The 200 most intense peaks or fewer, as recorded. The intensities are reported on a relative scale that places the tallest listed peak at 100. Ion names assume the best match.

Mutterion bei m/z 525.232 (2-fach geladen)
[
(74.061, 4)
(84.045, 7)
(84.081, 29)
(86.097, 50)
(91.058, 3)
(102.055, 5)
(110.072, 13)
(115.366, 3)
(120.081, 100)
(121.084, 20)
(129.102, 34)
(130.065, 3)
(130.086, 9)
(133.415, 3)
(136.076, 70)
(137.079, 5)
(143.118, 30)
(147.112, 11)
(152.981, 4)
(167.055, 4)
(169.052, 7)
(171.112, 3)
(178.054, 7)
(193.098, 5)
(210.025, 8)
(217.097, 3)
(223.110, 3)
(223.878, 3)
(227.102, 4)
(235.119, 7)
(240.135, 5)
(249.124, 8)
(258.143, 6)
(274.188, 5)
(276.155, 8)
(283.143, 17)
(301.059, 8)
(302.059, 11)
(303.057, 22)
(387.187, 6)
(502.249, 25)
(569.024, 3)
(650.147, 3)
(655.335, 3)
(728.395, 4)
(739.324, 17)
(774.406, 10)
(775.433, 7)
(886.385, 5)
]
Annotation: 147.112 y1; 276.155 y2; 739.324 y6; 886.385 y7; 129.102 y1-H2O; 130.086 y1-NH3; 258.143 y2-H2O; 283.143 a2; 84.045 Imm-E-H2O; 84.081 Imm-K-NH3; 102.055 Imm-E; 120.081 Imm-F; 136.076 Imm-Y; 121.084 Imm-F M+1; 137.079 Imm-Y M+1
Proposed peptides:
1) YFNFDSEK, probable
Intensity explained: 54%; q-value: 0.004; Species: Flavobacterium johnsoniae; Observed mass: 1048.449 Da

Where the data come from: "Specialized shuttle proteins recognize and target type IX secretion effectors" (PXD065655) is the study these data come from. Sample species: Flavobacterium johnsoniae. Experimental condition: strain: CJ1827 (streptomycin-resistant derivative of ATCC 17061); material: cell lysate; medium: Casitone Yeast Extract (CYE); extract: anti-GFP co-immunoprecipitation after DSSO cross-linking. The peptides result from digestion with trypsin. Acquisition was done on Q Exactive Plus. The software merged each recognised isotope cluster into one peak at charge 1.